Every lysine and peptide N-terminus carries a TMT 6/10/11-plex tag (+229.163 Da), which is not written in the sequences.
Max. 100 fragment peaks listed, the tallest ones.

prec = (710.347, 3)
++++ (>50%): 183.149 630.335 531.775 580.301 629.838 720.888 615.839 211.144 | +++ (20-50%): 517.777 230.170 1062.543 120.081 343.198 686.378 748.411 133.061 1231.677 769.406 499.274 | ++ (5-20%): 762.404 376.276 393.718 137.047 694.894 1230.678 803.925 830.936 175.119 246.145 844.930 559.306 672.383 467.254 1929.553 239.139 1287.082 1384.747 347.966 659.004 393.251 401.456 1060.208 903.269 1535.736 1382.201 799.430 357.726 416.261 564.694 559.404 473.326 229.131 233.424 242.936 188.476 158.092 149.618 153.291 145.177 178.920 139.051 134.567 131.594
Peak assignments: 133.06: y1 +N | 246.15: y2 +L | 343.20: y3 +P | 393.72: b5++ | 467.25: b6++ +F | 1062.54: b7 +E | 531.78: b7++ | 580.30: b8++ +P | 629.84: b9++ +V | 686.38: b10++ +L | 769.41: b5-NH3 | 720.89: b11-H3PO4++ | 844.93: b13-H3PO4++ | 120.08: imm. F | 230.17: whole tag | 630.34: b9++ M+1
Interpretation: GIDRDFEPVLS[+79.9663]M[+15.9949]TPLN
Certainty: very likely
Also possible: GIDRDFEPVLSM[+15.9949]T[+79.9663]PLN (long shot)
The doubt is over which residue is modified.
Mods: phosphorylation on S11 and oxidation on M12; Elemental formula: C87[13C]4H147N21[15N]O32PS; Calculated monoisotopic mass: 2128.0115 Da; Intensity explained: 47%; Bond coverage: 9 of 15; Taxon: Arabidopsis thaliana; Observed mass: 2128.019 Da

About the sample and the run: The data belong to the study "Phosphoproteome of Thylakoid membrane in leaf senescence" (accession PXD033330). The sample derives from Arabidopsis thaliana. Sample conditions: material: leaf thylakoid membrane; extract: phosphopeptides (Fe3+-NTA IMAC enrichment); fraction: 03. Cleaved with trypsin. Acquisition was done on Q Exactive.